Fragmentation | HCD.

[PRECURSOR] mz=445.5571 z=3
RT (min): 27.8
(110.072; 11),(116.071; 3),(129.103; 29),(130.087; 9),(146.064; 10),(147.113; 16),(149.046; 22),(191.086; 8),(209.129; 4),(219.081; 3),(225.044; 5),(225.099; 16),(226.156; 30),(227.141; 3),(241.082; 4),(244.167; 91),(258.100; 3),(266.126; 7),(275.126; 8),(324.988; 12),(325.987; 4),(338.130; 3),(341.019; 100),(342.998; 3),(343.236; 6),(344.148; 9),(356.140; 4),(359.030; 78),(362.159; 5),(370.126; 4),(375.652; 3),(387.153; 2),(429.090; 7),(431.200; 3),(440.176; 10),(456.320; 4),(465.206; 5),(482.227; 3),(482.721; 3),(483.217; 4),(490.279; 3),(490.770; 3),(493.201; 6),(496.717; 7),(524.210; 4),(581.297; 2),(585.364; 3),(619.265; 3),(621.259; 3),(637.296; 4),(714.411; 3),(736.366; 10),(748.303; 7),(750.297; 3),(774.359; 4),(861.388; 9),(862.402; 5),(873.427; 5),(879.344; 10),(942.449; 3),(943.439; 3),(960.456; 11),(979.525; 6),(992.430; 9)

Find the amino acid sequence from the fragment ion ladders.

Converting the precursor at m/z 445.5571 (3+) to neutral mass gives 1333.649 Da.

y series, read from the C-terminus, beginning at water plus a proton (19.018):
y1 147.113: +128.095 = K
y2 244.167: +97.054 = P
y3 343.236: +99.069 = V
y4 456.320: +113.084 = L/I
y5 585.364: +129.044 = E
y6 714.411: +129.047 = E
y8 979.525: +265.114 = possibly H + Q
Difference between MH+ and the last y ion: 355.13 = an unresolved gap

Starting from a proton (1.007), the b series reads from the N-terminus:
b2 219.081: +218.074 = possibly A + M(+15.99), or M + S
b3 356.140: +137.059 = H
b4 493.201: +137.061 = H
b5 621.259: +128.058 = Q
b6 750.297: +129.038 = E
b7 879.344: +129.047 = E
b8 992.430: +113.086 = L/I
Remainder from the last b ion to MH+ minus water: 324.22 = an unresolved gap

The steps fix <gap 218.074>HHQEELVPK, where a mass stands for residues that they leave open. Mass does not tell L from I, so L stands for either.

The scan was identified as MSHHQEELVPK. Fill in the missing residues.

218.074 Da is MS, whose residues add up to 218.073.
Calculated mass 1333.645 Da; observed 1333.649 Da.

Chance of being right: 0.99
Fragment ions: 244.167 = y2 | 226.156 = y2-H2O | 129.103 = y1-H2O | 147.113 = y1 | 110.072 = H immonium | 440.176 = b7^2+ | 879.344 = b7 | 992.430 = b8 | 344.148 = int SHH-H2O | 130.087 = y1-NH3 | 191.086 = a2 | 496.717 = b8^2+ | 343.236 = y3 | 979.525 = y8 | 493.201 = b4 | 465.206 = a4 | 362.159 = int SHH | 524.210 = int HQEE | 456.320 = y4 | 356.140 = b3 | 585.364 = y5 | 227.141 = y2-NH3 | 621.259 = b5 | 714.411 = y6 | 219.081 = b2 | 338.130 = b3-H2O | 750.297 = b6 | 375.652 = b6^2+ | 387.153 = int QEE